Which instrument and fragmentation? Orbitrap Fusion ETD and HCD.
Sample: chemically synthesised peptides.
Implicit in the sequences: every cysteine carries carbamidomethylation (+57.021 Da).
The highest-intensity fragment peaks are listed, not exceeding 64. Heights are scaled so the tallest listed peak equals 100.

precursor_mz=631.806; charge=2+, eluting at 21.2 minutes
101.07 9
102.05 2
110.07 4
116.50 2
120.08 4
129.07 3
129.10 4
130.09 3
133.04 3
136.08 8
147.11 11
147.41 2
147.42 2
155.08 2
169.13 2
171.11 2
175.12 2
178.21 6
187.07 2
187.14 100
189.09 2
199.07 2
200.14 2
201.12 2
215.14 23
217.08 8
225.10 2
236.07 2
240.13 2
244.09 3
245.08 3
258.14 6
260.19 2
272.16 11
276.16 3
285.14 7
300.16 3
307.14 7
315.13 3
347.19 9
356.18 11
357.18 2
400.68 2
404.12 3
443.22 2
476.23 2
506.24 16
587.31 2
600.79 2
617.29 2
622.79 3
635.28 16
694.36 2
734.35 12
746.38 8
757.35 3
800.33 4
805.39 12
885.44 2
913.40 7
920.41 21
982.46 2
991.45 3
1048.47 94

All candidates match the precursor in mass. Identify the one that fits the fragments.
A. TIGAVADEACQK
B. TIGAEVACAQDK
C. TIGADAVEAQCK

Answer: C
Matched b and y ions by option: 9 for A, 6 for B and 11 for C.

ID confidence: 0.99
Peak annotations: 187.14 -> a2+; 1048.47 -> y10+; 215.14 -> b2+; 920.41 -> y8+; 506.24 -> y4+; 635.28 -> y5+; 805.39 -> y7+; 734.35 -> y6+; 272.16 -> b3+; 147.11 -> y1+; 101.07 -> imm. Q; 307.14 -> y2+; 129.10 -> y1-H2O+; 315.13 -> int(GADA); 244.09 -> int(GAD); 300.16 -> int(AVE); 991.45 -> y9+; 133.04 -> imm. C(cam); 129.07 -> int(GA); 130.09 -> y1-NH3+; 622.79 -> precursor-H2O++; 171.11 -> int(IG); 357.18 -> int(IGAD); 187.07 -> int(AD); 102.05 -> imm. E